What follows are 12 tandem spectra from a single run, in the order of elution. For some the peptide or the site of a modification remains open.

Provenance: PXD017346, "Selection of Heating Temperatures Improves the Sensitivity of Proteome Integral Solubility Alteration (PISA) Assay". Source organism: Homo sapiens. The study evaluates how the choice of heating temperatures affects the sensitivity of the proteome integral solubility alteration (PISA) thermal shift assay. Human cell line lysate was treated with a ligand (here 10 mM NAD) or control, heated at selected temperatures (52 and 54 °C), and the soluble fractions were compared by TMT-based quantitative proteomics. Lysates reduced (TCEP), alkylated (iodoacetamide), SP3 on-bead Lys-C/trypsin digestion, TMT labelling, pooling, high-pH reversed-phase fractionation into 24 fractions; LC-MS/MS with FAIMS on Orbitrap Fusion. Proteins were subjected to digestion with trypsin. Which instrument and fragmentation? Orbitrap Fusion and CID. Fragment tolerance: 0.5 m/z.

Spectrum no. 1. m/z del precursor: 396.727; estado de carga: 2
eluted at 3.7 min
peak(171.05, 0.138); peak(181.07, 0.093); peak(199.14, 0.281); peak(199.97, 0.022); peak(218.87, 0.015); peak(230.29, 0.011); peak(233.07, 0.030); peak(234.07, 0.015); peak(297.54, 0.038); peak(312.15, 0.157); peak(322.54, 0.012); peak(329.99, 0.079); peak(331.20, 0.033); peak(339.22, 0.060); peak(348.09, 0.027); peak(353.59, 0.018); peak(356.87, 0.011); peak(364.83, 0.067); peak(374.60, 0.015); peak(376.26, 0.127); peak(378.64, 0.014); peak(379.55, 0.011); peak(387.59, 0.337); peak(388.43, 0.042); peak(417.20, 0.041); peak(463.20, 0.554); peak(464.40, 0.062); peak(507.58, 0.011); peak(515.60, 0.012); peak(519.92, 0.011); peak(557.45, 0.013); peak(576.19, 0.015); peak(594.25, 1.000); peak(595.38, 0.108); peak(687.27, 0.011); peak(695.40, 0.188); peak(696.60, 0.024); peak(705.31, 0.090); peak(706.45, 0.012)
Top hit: unidentified
Measured neutral mass: 791.439 Da

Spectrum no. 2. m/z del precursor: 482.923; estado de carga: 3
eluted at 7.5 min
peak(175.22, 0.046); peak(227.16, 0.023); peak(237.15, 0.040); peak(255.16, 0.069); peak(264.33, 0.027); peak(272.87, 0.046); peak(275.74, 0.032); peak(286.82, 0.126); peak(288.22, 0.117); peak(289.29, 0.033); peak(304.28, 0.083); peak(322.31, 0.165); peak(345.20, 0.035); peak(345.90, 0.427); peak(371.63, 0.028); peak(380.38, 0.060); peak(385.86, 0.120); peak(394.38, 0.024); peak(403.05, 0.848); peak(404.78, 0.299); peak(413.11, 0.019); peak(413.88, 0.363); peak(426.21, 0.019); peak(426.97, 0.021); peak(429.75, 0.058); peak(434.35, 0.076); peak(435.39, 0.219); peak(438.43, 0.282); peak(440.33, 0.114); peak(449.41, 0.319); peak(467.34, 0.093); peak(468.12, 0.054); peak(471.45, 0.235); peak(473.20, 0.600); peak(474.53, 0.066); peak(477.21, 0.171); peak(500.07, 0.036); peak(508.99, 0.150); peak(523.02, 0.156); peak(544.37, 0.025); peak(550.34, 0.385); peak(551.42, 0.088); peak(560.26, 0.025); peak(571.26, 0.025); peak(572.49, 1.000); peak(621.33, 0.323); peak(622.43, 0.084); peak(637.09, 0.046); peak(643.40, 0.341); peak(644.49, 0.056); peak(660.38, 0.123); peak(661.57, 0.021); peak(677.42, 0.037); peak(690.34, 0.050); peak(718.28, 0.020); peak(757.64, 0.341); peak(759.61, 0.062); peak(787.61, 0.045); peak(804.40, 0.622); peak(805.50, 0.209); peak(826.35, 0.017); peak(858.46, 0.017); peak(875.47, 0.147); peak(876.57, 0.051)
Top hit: no peptide assigned
Measured neutral mass: 1445.747 Da

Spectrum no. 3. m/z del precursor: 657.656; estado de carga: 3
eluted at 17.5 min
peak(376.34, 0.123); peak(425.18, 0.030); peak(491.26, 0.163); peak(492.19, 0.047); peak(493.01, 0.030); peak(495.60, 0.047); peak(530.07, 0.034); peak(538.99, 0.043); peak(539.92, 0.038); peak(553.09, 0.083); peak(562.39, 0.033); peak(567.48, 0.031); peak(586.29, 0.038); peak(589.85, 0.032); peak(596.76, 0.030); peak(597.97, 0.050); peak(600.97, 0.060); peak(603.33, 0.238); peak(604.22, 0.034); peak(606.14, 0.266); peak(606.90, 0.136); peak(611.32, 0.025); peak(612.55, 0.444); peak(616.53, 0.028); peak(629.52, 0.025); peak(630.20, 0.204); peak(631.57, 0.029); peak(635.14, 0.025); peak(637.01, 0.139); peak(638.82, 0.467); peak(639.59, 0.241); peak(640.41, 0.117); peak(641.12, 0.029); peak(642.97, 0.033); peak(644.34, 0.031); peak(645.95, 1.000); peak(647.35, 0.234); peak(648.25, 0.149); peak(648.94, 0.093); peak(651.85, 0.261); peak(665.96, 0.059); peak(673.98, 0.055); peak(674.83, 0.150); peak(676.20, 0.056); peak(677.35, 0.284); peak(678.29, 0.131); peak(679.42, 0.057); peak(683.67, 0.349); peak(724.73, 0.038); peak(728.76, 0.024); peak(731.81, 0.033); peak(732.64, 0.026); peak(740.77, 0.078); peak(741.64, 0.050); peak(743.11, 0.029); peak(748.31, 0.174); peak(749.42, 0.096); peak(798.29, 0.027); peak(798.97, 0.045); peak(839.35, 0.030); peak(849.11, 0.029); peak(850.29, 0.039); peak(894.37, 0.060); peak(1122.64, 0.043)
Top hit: no reliable match
Measured neutral mass: 1969.946 Da

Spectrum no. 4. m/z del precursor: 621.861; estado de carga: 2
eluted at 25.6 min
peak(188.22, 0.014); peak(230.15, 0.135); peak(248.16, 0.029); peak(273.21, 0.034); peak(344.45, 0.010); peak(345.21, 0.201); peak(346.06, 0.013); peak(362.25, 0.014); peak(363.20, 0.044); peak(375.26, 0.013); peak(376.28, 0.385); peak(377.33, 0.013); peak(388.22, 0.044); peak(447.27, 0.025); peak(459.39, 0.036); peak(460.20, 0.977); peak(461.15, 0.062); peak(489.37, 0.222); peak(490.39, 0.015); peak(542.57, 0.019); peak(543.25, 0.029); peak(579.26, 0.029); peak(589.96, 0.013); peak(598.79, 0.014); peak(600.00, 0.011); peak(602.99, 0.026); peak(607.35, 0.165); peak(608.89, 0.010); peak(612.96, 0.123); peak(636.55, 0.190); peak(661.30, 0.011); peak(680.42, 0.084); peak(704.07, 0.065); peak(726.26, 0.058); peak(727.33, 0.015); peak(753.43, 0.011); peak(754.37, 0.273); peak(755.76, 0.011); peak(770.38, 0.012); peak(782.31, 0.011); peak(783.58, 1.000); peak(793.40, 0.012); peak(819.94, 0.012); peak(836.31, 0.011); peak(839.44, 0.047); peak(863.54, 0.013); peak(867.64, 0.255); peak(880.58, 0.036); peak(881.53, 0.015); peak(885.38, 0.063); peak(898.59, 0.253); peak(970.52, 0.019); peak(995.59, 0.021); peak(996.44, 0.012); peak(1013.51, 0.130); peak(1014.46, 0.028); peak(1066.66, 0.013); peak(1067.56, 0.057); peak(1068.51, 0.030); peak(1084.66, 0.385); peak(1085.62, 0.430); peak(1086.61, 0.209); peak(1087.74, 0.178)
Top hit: no reliable match
Measured neutral mass: 1241.707 Da

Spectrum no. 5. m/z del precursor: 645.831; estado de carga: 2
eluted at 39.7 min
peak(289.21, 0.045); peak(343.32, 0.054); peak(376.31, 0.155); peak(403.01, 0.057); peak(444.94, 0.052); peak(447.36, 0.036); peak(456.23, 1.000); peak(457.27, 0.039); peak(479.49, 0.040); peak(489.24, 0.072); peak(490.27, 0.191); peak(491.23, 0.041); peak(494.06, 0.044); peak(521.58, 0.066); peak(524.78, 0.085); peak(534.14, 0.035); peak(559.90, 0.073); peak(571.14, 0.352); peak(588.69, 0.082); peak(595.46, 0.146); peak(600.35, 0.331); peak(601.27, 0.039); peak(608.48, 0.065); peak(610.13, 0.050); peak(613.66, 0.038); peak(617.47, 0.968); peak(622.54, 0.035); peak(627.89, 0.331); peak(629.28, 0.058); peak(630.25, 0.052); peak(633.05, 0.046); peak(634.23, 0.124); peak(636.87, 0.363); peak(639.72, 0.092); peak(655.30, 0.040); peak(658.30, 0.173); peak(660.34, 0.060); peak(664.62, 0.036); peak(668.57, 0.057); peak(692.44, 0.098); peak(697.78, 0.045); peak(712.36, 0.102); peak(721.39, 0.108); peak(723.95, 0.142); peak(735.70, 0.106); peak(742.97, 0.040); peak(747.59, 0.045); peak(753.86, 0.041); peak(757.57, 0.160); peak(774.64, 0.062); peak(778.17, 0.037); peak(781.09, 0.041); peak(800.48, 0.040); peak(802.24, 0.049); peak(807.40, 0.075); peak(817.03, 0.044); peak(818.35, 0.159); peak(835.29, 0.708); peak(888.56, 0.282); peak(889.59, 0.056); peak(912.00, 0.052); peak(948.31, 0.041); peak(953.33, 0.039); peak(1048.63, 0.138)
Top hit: no confident match
Measured neutral mass: 1289.647 Da

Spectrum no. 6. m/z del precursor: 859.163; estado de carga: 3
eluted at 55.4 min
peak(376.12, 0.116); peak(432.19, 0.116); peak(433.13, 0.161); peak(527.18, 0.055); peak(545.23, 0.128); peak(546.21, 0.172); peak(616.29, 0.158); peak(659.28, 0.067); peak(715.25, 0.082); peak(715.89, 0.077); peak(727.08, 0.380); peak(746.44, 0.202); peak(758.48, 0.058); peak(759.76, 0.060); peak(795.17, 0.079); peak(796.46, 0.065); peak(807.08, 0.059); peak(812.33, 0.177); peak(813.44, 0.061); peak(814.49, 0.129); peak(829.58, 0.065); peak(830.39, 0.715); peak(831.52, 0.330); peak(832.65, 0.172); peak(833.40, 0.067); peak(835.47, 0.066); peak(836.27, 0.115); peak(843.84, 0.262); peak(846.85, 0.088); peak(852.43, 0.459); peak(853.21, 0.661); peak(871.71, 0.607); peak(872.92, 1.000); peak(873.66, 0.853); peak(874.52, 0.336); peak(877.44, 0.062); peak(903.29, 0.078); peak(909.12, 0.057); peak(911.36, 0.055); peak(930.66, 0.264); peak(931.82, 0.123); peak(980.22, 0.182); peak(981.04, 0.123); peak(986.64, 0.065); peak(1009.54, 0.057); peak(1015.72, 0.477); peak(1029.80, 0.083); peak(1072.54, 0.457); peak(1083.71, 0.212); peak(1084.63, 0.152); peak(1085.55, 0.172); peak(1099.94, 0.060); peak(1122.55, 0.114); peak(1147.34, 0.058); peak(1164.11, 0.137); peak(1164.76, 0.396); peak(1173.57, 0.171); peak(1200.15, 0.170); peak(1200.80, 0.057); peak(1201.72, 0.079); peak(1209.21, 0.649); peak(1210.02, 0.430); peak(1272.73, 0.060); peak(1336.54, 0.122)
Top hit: no reliable match
Measured neutral mass: 2574.467 Da

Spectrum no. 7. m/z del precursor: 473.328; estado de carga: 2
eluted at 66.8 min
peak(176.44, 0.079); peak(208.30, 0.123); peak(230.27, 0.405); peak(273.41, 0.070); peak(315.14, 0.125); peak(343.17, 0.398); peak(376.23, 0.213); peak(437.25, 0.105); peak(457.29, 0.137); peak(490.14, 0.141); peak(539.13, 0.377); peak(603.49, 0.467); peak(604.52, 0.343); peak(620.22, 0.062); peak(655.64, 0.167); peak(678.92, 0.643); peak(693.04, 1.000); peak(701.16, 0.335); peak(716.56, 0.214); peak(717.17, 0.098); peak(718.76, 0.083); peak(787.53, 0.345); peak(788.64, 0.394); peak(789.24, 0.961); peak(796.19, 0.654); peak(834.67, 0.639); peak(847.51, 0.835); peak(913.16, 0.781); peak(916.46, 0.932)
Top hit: unassigned
Measured neutral mass: 944.641 Da

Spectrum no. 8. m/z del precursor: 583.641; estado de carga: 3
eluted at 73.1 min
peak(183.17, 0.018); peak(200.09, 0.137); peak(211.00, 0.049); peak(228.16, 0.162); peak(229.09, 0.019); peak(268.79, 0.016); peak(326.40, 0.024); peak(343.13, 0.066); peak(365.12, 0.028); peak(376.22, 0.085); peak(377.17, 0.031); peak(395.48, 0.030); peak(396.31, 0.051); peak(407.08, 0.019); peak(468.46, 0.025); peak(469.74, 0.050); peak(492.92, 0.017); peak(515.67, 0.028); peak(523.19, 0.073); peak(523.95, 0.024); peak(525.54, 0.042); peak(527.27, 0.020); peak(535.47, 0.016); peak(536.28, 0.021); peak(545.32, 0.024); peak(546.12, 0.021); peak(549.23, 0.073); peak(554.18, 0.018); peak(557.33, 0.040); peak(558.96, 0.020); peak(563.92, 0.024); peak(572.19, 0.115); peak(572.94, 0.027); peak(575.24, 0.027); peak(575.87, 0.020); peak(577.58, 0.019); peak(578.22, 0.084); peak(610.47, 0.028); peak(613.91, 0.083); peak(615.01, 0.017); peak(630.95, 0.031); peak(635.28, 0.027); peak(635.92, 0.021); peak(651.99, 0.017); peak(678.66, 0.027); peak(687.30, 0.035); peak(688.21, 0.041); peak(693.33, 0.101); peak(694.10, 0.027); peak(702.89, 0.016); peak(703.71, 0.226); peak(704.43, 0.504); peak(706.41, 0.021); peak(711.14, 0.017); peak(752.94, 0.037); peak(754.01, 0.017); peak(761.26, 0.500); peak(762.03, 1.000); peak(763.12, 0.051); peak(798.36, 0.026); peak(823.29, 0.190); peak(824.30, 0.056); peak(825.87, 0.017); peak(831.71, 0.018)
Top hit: unidentified
Measured neutral mass: 1747.901 Da

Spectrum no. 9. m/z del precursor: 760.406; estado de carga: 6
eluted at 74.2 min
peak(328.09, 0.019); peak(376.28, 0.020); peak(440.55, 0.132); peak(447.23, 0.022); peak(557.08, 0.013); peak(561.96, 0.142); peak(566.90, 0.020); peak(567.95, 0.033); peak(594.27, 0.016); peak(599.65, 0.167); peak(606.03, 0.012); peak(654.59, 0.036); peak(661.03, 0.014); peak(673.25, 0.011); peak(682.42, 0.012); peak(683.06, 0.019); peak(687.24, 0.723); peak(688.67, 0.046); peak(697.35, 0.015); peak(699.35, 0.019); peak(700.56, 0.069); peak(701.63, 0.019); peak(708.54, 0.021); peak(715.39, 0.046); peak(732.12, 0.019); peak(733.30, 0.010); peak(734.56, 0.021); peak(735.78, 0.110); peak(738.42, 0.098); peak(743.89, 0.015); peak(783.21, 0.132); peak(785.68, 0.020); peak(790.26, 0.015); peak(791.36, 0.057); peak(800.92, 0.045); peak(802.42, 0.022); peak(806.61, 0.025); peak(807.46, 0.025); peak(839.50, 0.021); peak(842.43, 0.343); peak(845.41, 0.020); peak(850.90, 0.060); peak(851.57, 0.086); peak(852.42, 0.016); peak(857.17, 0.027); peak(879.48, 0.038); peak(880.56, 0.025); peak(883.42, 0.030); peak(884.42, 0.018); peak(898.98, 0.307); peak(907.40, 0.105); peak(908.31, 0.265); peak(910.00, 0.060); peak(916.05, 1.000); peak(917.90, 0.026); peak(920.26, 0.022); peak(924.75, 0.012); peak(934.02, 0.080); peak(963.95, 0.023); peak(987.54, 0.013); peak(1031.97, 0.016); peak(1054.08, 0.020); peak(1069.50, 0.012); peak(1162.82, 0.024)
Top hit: (+229.16)-AMAVLTDHPYASLTLPDDAAADC(+57.02)LFLRPGLPGVPPFLLHR (0.70)
Measured neutral mass: 4556.392 Da
Labelled peaks:
peak(328.09, 0.019) [unknown]; peak(376.28, 0.020) [unknown]; peak(440.55, 0.132) [y7^2]; peak(447.23, 0.022) [unknown]; peak(557.08, 0.013) [unknown]; peak(561.96, 0.142) [unknown]; peak(566.90, 0.020) [unknown]; peak(567.95, 0.033) [unknown]; peak(594.27, 0.016) [unknown]; peak(599.65, 0.167) [unknown]; peak(606.03, 0.012) [unknown]; peak(654.59, 0.036) [unknown]; peak(661.03, 0.014) [unknown]; peak(673.25, 0.011) [unknown]; peak(682.42, 0.012) [unknown]; peak(683.06, 0.019) [unknown]; peak(687.24, 0.723) [unknown]; peak(688.67, 0.046) [unknown]; peak(697.35, 0.015) [unknown]; peak(699.35, 0.019) [unknown]; peak(700.56, 0.069) [unknown]; peak(701.63, 0.019) [unknown]; peak(708.54, 0.021) [unknown]; peak(715.39, 0.046) [b5]; peak(732.12, 0.019) [unknown]; peak(733.30, 0.010) [unknown]; peak(734.56, 0.021) [unknown]; peak(735.78, 0.110) [unknown]; peak(738.42, 0.098) [unknown]; peak(743.89, 0.015) [unknown]; peak(783.21, 0.132) [y21^3]; peak(785.68, 0.020) [unknown]; peak(790.26, 0.015) [unknown]; peak(791.36, 0.057) [unknown]; peak(800.92, 0.045) [unknown]; peak(802.42, 0.022) [unknown]; peak(806.61, 0.025) [y22^3]; peak(807.46, 0.025) [unknown]; peak(839.50, 0.021) [unknown]; peak(842.43, 0.343) [unknown]; peak(845.41, 0.020) [unknown]; peak(850.90, 0.060) [unknown]; peak(851.57, 0.086) [unknown]; peak(852.42, 0.016) [unknown]; peak(857.17, 0.027) [unknown]; peak(879.48, 0.038) [y7]; peak(880.56, 0.025) [y7+i]; peak(883.42, 0.030) [unknown]; peak(884.42, 0.018) [unknown]; peak(898.98, 0.307) [unknown]; peak(907.40, 0.105) [b15^2]; peak(908.31, 0.265) [unknown]; peak(910.00, 0.060) [unknown]; peak(916.05, 1.000) [unknown]; peak(917.90, 0.026) [unknown]; peak(920.26, 0.022) [unknown]; peak(924.75, 0.012) [unknown]; peak(934.02, 0.080) [unknown]; peak(963.95, 0.023) [unknown]; peak(987.54, 0.013) [unknown]; peak(1031.97, 0.016) [unknown]; peak(1054.08, 0.020) [unknown]; peak(1069.50, 0.012) [unknown]; peak(1162.82, 0.024) [unknown]

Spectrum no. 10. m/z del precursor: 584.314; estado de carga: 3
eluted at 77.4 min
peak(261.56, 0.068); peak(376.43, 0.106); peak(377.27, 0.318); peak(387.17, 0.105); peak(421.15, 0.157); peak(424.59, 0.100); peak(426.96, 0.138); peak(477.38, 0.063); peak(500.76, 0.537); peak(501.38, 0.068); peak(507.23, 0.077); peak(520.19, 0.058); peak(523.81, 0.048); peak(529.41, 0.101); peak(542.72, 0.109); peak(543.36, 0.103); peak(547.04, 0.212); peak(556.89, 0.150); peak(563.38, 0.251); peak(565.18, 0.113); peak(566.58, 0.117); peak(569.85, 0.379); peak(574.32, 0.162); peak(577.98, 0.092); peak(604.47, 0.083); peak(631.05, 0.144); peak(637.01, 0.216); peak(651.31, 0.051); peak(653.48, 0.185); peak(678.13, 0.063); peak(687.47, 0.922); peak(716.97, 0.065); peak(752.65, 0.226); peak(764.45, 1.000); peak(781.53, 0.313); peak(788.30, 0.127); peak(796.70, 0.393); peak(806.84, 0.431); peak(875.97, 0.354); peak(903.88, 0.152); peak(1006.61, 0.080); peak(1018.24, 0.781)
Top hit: none found
Measured neutral mass: 1749.920 Da

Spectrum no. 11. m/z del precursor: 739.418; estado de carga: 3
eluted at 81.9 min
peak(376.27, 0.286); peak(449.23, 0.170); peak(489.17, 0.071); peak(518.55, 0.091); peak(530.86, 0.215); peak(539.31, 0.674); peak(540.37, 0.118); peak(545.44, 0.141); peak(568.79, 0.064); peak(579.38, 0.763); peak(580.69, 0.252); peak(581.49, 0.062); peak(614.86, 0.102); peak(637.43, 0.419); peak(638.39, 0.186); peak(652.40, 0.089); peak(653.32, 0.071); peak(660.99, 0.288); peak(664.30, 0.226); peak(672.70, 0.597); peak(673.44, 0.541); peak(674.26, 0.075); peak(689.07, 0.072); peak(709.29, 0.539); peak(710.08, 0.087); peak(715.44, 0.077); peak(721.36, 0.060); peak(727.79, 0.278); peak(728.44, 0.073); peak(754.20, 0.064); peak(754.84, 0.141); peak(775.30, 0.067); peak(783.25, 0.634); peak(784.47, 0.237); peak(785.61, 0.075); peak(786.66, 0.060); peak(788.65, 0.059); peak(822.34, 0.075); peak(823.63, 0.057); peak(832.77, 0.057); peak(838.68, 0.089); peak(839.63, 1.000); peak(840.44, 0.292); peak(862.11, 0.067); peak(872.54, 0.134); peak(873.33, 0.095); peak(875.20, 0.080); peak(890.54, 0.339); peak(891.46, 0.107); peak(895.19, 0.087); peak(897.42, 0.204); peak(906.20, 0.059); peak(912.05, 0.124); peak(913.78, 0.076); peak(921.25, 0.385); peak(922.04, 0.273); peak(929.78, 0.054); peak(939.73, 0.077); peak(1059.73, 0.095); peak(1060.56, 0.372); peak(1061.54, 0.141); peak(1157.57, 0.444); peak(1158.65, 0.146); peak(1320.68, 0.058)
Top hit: unassigned
Measured neutral mass: 2215.232 Da

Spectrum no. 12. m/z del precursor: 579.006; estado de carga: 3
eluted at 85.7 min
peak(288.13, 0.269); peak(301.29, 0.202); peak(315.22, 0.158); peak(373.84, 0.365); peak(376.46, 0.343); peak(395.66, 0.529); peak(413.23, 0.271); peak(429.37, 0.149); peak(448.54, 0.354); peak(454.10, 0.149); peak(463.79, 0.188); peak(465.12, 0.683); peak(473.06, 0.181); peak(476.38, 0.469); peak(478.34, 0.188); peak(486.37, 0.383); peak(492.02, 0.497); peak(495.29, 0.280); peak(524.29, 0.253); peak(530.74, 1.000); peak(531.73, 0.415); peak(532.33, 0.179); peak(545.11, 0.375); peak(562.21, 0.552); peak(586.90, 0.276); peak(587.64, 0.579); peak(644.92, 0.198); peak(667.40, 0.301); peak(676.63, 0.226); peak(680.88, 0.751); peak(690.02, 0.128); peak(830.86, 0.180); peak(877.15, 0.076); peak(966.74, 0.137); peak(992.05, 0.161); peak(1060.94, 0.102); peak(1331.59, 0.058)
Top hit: no reliable match
Measured neutral mass: 1733.996 Da